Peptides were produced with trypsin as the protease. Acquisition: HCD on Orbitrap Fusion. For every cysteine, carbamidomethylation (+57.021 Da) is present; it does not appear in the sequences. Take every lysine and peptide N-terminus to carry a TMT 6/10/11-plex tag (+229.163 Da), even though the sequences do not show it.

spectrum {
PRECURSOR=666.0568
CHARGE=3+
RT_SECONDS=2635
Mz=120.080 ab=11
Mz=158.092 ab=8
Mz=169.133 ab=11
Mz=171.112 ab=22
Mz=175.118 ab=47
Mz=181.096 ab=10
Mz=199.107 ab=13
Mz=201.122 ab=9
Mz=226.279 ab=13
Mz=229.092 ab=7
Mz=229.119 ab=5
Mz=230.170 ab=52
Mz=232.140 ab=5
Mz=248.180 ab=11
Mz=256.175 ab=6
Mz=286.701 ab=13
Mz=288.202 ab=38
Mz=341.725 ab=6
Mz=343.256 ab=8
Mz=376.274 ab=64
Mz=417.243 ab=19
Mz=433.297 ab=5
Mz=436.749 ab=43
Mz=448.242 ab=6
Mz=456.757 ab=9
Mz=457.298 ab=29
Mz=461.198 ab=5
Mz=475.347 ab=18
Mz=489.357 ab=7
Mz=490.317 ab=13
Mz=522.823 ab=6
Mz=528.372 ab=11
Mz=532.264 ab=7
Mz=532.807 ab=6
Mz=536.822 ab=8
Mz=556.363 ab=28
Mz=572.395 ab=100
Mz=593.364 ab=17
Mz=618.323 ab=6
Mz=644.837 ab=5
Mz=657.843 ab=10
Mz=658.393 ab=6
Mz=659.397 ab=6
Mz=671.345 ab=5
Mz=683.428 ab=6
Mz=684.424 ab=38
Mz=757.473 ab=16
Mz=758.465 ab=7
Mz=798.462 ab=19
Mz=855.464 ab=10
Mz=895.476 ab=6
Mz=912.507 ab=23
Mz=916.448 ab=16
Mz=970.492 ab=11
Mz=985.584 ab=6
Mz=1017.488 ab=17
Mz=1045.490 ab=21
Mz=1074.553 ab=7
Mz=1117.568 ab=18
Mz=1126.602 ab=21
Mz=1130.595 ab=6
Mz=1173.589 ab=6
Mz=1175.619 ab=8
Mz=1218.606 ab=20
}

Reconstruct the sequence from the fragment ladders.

The precursor at m/z 666.0568, charge 3+, has a neutral mass of 1995.149 Da.

Starting from water plus a proton (19.018), the y series reads from the C-terminus:
y1 376.274: +357.256 = K(+229.16)
y2 475.347: +99.073 = V
y3 572.395: +97.048 = P
y5 757.473: +185.078 = a gap that may be A + N, or G + Q (this step gives no order)
y7 985.584: +228.111 = a gap that may be D + L/I, or E + V, or M + P (this step gives no order)
The last y ion falls 1010.57 short of MH+, which corresponds to a stretch that the mass alone does not identify

b ions, from the N-terminus, starting at a proton (1.007):
b1 343.256: +342.249 = L/I with the terminal +229.16
b2 457.298: +114.042 = N
b3 556.363: +99.065 = V
b4 684.424: +128.061 = Q
b5 798.462: +114.038 = N
b6 912.507: +114.045 = N
b8 1126.602: +214.095 = a gap that may be D + V (this step gives no order)

The complement of y 985.584 lies 99.07 from b 912.507: V
The complement of y 985.584 lies 115.02 from b 1126.602: D
The complement of y 757.473 lies 113.09 from b 1126.602: L/I

These singly charged ions give only part of the sequence: LNVQNNVDL<185.078>PVK. Leu and Ile weigh the same, so both are written L.

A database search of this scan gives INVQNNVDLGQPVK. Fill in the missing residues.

185.078 = GQ (calculated 185.080)
The whole peptide comes to 1995.152 Da, against 1995.149 measured.

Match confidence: 99%
Fragment ions: 376.274 = y1 +K; 475.347 = y2 +V; 572.395 = y3 +P; 286.701 = y3++; 757.473 = y5 +GQ; 985.584 = y7 +DL; 343.256 = b1 +I; 457.298 = b2 +N; 556.363 = b3 +V; 684.424 = b4 +Q; 798.462 = b5 +N; 912.507 = b6 +N; 1126.602 = b8 +VD; 683.428 = y4-NH3; 895.476 = b6-NH3; 528.372 = a3; 171.112 = internal LG; 201.122 = internal DL-CO; 229.092 = internal NN; 229.119 = internal DL; 230.170 = whole tag